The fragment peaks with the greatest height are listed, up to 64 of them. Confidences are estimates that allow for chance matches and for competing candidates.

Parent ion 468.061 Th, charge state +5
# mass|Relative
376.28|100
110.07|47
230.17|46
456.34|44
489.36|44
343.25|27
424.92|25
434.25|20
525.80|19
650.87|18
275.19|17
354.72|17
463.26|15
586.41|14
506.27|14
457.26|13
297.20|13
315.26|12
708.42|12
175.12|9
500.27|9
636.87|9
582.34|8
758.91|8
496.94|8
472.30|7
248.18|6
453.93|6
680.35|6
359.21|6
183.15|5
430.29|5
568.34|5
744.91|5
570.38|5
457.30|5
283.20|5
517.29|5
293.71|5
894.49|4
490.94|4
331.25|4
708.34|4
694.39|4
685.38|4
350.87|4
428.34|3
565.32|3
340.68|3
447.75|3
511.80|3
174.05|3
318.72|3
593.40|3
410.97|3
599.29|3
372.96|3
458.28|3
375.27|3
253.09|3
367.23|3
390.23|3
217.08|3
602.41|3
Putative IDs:
- (+229.16)-ILHDADRIHSEM(+15.99)SPLK(+229.16)	very high, 99%
Share of listed intensity explained: 72%
Cleavages seen: 14 of 15
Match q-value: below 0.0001
Neutral mass: 2335.269 Da
Residues whose order the peaks leave open: M12-S13
Interpreted peaks: y1 (376.28) | y2 (489.36) | y3 (586.41) | y3++ (293.71) | b1 (343.25) | b2 (456.34) | b3 (593.40) | b3++ (297.20) | b4 (708.42) | b4++ (354.72) | b5++ (390.23) | b6 (894.49) | b6++ (447.75) | b7++ (525.80) | b7+++ (350.87) | b8++ (582.34) | b9++ (650.87) | b9+++ (434.25) | b10++ (694.39) | b10+++ (463.26) | b11++ (758.91) | b11+++ (506.27) | b7-NH3++ (517.29) | b10-H2O++ (685.38) | a1 (315.26) | a2 (428.34) | internal SE (217.08) | internal HD (253.09) | imm(H) (110.07) | tag ion (230.17)

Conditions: Sample origin: Mus musculus. The study asks how loss of the kinases NDR1 and NDR2 in neurons affects brain proteostasis, endocytosis and autophagy. Hippocampi from five neuron-specific Ndr1/2 double knockout mice and five control littermates at postnatal day 20 were TMT 10-plex labelled and analysed for total proteome and phosphoproteome. Only two runs are deposited: one high-pH fraction of the total proteome acquired with two fragmentation methods. Recorded for this sample: strain: C57BL/6J background; material: hippocampus; time: postnatal day 20; extract: total proteome (phospho-enrichment flow-through), high-pH reversed-phase fraction; tmt mix: 5 control and 5 Ndr1/2 double knockout hippocampi; fraction: high-pH fraction 4. Protease: trypsin. The fragmentation method was HCD, and the measurements were made on Orbitrap Eclipse.